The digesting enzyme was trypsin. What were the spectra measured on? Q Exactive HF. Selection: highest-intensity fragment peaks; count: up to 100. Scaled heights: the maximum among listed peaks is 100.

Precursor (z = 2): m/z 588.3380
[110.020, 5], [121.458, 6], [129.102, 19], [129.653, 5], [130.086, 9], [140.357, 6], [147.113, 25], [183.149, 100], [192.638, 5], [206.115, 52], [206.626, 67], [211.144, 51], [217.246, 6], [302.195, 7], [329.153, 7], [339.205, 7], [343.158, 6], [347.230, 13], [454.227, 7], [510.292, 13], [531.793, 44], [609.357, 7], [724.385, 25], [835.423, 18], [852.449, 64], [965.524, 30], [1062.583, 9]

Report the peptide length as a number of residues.
It has 10 residues.

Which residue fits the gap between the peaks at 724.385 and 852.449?
The residue matching the gap of 128.064 is glutamine (Q), residue mass 128.059.

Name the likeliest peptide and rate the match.
IPIQDVYSIK [99%]

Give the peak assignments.
147.113,y1
347.230,y3
510.292,y4
609.357,y5
724.385,y6
852.449,y7
965.524,y8
1062.583,y9
531.793,y9 2+
211.144,b2
129.102,y1-H2O
130.086,y1-NH3
835.423,y7-NH3
183.149,a2
339.205,int(PIQ)
454.227,int(PIQD)